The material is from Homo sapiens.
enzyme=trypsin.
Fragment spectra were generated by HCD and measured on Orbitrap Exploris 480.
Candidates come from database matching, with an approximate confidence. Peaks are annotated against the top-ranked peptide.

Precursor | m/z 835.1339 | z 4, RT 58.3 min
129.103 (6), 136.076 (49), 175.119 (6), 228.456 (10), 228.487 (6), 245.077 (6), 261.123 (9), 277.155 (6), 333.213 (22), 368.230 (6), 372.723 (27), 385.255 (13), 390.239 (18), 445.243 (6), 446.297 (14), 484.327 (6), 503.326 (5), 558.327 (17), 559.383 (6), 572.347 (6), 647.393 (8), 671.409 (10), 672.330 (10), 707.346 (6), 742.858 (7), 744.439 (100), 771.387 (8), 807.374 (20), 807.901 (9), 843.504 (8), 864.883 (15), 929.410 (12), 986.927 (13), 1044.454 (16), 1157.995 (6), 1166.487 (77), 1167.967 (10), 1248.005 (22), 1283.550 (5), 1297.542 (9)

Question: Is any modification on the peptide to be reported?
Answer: Nope.

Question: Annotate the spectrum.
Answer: y1 +R 175.119; y3 +PL 385.255; y4 +V 484.327; y5 +Y 647.393; y6 +P 744.439; y6²⁺ 372.723; y7 +V 843.504; b6 672.330; b14²⁺ 707.346; b15²⁺ +A 742.858; b16²⁺ +E 807.374; b17²⁺ +D 864.883; b18²⁺ +E 929.410; b19²⁺ +D 986.927; b20²⁺ +D 1044.454; b22²⁺ +ED 1166.487; b23²⁺ +Y 1248.005; b24²⁺ +V 1297.542; y3-NH3 368.230; int DE 245.077; int PY 261.123; immonium Y 136.076

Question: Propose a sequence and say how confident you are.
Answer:
- ARTDEVPAGGSRSEAEDEDDEDYVPYVPLR	0.99

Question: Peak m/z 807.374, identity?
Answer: m/z 807.374, ion b16²⁺, the first 16 residues (ARTDEVPAGGSRSEAE), charge 2+.

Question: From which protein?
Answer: Probable ATP-dependent RNA helicase DDX41 (DDX41, Q9UJV9), residues 11 to 40.